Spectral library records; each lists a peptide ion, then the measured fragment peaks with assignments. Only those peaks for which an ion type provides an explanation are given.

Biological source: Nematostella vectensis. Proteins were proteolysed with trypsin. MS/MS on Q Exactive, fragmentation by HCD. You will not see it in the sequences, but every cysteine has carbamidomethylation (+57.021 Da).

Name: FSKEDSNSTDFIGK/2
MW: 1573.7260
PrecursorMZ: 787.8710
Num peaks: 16
120.081 18 Imm-F
129.102 100 y1-H2O
130.087 19 y1-NH3
147.113 30 y1
186.124 10 y2-H2O
204.134 44 y2
207.112 8 a2
317.219 11 y3
464.287 10 y4
492.245 10 b4
670.821 15 y12++
671.324 16 y12++ iso1
714.335 8 y13++
714.838 8 y13++ iso1
1083.497 10 y10
1212.540 12 y11
Confidence: very strong